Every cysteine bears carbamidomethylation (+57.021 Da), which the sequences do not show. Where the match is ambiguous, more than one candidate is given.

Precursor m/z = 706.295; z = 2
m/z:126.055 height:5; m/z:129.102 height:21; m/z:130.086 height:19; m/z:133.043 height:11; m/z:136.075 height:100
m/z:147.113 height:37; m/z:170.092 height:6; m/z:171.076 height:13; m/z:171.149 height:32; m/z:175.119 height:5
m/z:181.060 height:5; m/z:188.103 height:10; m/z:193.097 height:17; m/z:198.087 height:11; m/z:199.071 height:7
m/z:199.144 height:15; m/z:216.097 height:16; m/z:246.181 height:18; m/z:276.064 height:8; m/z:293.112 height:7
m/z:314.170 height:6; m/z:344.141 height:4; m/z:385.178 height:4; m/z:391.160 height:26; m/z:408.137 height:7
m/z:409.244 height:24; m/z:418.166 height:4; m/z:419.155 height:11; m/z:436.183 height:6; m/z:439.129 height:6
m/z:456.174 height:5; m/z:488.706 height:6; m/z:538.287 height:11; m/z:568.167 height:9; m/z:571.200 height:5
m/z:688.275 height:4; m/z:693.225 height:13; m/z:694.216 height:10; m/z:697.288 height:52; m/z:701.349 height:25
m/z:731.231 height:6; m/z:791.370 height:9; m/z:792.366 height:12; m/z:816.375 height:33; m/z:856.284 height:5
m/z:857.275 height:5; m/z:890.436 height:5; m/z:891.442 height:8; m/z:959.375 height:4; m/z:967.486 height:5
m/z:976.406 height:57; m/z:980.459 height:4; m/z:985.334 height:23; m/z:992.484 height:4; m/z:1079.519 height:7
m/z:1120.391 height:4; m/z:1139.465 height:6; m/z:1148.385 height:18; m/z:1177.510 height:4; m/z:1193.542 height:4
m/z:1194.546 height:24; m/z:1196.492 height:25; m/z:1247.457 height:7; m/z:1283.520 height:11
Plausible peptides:
1. QSGYCDYEYVK: firm, 99%
Formula: C62H86N14O22S; Monoisotopic mass: 1410.5762 Da; Share of listed intensity explained: 71%; Bond coverage: 10 of 10; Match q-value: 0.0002; Order not shown by the fragments: none
Peak assignments:
m/z:126.055 height:5 label:unassigned; m/z:129.102 height:21 label:y1-H2O; m/z:130.086 height:19 label:y1-NH3; m/z:133.043 height:11 label:immonium C(cam); m/z:136.075 height:100 label:immonium Y
m/z:147.113 height:37 label:y1; m/z:170.092 height:6 label:unassigned; m/z:171.076 height:13 label:unassigned; m/z:171.149 height:32 label:unassigned; m/z:175.119 height:5 label:unassigned
m/z:181.060 height:5 label:unassigned; m/z:188.103 height:10 label:a2; m/z:193.097 height:17 label:unassigned; m/z:198.087 height:11 label:b2-H2O; m/z:199.071 height:7 label:b2-NH3
m/z:199.144 height:15 label:unassigned; m/z:216.097 height:16 label:b2; m/z:246.181 height:18 label:y2; m/z:276.064 height:8 label:internal CD; m/z:293.112 height:7 label:internal YE
m/z:314.170 height:6 label:unassigned; m/z:344.141 height:4 label:unassigned; m/z:385.178 height:4 label:unassigned; m/z:391.160 height:26 label:unassigned; m/z:408.137 height:7 label:internal DYE
m/z:409.244 height:24 label:y3; m/z:418.166 height:4 label:unassigned; m/z:419.155 height:11 label:b4-NH3; m/z:436.183 height:6 label:b4; m/z:439.129 height:6 label:internal YCD
m/z:456.174 height:5 label:internal YEY; m/z:488.706 height:6 label:y7 2+; m/z:538.287 height:11 label:y4; m/z:568.167 height:9 label:internal CDYE; m/z:571.200 height:5 label:internal DYEY
m/z:688.275 height:4 label:unassigned; m/z:693.225 height:13 label:b6-H2O; m/z:694.216 height:10 label:b6-NH3; m/z:697.288 height:52 label:p-H2O 2+; m/z:701.349 height:25 label:y5
m/z:731.231 height:6 label:unassigned; m/z:791.370 height:9 label:unassigned; m/z:792.366 height:12 label:unassigned; m/z:816.375 height:33 label:y6; m/z:856.284 height:5 label:b7-H2O
m/z:857.275 height:5 label:b7-NH3; m/z:890.436 height:5 label:unassigned; m/z:891.442 height:8 label:unassigned; m/z:959.375 height:4 label:y7-NH3; m/z:967.486 height:5 label:unassigned
m/z:976.406 height:57 label:y7; m/z:980.459 height:4 label:unassigned; m/z:985.334 height:23 label:b8-H2O; m/z:992.484 height:4 label:unassigned; m/z:1079.519 height:7 label:unassigned
m/z:1120.391 height:4 label:unassigned; m/z:1139.465 height:6 label:y8; m/z:1148.385 height:18 label:unassigned; m/z:1177.510 height:4 label:unassigned; m/z:1193.542 height:4 label:unassigned
m/z:1194.546 height:24 label:unassigned; m/z:1196.492 height:25 label:y9; m/z:1247.457 height:7 label:b10-H2O; m/z:1283.520 height:11 label:y10

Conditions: Protein cleavage by trypsin. These are HCD spectra.